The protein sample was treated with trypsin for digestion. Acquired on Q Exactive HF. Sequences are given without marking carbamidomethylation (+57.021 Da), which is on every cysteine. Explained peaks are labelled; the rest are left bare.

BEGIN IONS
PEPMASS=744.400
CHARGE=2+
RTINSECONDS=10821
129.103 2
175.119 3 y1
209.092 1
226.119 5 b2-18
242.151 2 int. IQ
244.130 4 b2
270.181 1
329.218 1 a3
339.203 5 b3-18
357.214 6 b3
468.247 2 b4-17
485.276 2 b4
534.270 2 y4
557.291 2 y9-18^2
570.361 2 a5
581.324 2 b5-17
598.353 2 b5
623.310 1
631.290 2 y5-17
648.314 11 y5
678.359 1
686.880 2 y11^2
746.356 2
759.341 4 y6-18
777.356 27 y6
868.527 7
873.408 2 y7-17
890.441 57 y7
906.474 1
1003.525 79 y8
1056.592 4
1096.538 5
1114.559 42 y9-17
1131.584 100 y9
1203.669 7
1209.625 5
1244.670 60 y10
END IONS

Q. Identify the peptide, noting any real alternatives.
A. DKIQLIENMLDR, 0.99

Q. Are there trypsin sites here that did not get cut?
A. Missed cleavage count: 1; located after K2.

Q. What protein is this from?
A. Phosphoglycerate kinase (BN1205_009660, B9QI15, Toxoplasma gondii), residues 220 to 231.